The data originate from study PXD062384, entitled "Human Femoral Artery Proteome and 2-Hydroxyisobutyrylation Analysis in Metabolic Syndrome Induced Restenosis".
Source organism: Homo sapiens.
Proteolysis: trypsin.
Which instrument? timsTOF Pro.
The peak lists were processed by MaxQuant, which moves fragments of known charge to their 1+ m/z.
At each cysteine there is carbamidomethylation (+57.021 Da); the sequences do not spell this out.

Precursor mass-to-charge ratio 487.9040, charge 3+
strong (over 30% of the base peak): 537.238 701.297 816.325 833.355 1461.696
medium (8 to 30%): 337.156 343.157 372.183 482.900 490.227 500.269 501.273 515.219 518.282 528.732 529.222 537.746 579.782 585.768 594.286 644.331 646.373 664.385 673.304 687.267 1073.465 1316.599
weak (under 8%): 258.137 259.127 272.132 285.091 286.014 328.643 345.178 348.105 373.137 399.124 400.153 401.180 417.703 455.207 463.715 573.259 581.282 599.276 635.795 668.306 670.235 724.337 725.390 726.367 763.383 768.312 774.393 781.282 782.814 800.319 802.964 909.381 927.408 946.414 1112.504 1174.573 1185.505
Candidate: RDENWDKEIEK, probability 99%
PTMs: none; Chemical formula: C62H96N18O23; Monoisotopic mass: 1460.6896 Da; Precursor mass error: +0.4 ppm; Measured neutral mass: 1460.690 Da; Residues whose order the peaks leave open: R1-D2, I9-K11
Marked peaks:
y(4) 518.282
y(5) 646.373
b(2) 272.132
b(3) 401.180
b(4) 515.219
b(5) 701.297
b(6) 816.325
b(8) 1073.465
b(8)++ 537.238
y(2)-NH3 259.127
y(4)-H2O 500.269
b(6)-NH3++ 400.153
b(7)-NH3 927.408
b(7)-H2O++ 463.715
a(5) 673.304
parent 1461.696